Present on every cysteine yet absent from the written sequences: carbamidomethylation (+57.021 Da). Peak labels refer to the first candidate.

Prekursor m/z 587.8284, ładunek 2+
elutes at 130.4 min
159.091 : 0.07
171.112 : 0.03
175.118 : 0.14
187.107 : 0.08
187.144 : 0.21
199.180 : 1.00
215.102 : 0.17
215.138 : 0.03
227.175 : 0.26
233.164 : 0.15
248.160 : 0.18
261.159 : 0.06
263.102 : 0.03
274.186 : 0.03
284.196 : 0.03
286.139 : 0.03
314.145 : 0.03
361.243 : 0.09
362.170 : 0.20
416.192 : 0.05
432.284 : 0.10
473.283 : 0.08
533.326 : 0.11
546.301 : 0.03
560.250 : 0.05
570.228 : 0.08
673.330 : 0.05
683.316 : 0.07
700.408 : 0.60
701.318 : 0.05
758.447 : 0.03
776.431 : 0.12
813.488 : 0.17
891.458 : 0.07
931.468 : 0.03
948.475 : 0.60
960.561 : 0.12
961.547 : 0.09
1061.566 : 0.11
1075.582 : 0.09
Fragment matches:
248.160	y2 +TK
361.243	y3 +I
432.284	y4 +A
533.326	y5 +T
776.431	y7 +GW
891.458	y8 +D
948.475	y9 +G
1061.566	y10 +L
227.175	b2 +LL
284.196	b3 +G
931.468	y9-NH3
199.180	a2
171.112	LG internal
187.144	IT-CO internal
215.138	IT internal
286.139	LGD internal
416.192	GWTA internal
159.091	immonium W
First choice: LLGDGWTAITK
Estimated probability: 99%
Formula: C54H87N13O16
Backbone bonds with an ion: 8 of 10
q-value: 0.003
Precursor neutral mass: 1173.642 Da
Order taken from the database: G5-W6, T10-K11
Probable second peptide in the scan: VDFILNAQVR, charge 2, m/z 587.83; its peaks: y1 175.118, b2 215.102, y2 274.186, b3 362.170, y4 473.283, y6 700.408, y7 813.488, y8 960.561, y9 1075.582

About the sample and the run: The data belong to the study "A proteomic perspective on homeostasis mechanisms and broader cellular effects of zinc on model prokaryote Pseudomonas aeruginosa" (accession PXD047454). Organism of origin: Pseudomonas aeruginosa PAO1. Conditions of this sample: material: cells; medium: M9 minimal medium; time: 16 h (mid-log phase). The peptides come from proteins digested with trypsin. Run on Q Exactive.